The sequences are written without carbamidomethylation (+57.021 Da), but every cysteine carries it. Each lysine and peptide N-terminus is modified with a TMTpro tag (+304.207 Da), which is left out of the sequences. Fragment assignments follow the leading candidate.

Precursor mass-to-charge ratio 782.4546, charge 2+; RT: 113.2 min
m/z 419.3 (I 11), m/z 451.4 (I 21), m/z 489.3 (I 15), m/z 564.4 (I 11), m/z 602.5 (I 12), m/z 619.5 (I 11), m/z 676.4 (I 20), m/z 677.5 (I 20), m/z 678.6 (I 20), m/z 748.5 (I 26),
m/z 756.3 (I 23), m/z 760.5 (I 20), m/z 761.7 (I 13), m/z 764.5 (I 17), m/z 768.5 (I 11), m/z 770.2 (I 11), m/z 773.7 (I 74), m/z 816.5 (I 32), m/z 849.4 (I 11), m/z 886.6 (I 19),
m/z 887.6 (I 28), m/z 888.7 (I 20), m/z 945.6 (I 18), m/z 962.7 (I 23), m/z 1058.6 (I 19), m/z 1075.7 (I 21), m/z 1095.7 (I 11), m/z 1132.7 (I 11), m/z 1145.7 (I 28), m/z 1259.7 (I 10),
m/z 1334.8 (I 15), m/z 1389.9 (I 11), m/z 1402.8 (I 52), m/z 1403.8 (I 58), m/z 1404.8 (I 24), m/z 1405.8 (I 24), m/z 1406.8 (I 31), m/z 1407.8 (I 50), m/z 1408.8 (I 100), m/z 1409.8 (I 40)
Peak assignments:
* 816.5 = y_8
* 945.6 = y_9 +E
* 1058.6 = y_10 +L
* 1145.7 = y_11 +S
* 419.3 = b_1 +N
* 619.5 = b_3 +SL
* 748.5 = b_4 +E
* 849.4 = b_5 +T
* 962.7 = b_6 +L
* 1075.7 = b_7 +L
* 1132.7 = b_8 +G
* 1389.9 = b_11 +SIG
* 564.4 = y_11-H2O 2+
* 489.3 = y_5 or b_2-NH3
* 602.5 = y_6 or b_3-NH3
* 773.7 = prec-H2O 2+
Match: NSLETLLGSIGR
Estimated confidence: 99%
Modified residues: only the fixed ones; Molecular formula: C61[13C]7H119N17[15N]2O22; Mass error: -0.4 ppm; Intensity explained: 34%; Bond coverage: 9 of 11; Organism: Mus musculus; Order not fixed by the main ion series: S9-G11

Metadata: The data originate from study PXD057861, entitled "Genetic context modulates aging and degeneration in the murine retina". This sample is of Mus musculus origin. Recorded for this sample: material: retina; mixed conditions: nine mouse strains at 4, 12 and 18 months, both sexes, plus pooled carrier channel. Proteins were proteolysed with trypsin. Run on Orbitrap Eclipse, fragmented with CID. Fragments were measured at unit resolution, so match them within 0.5 m/z.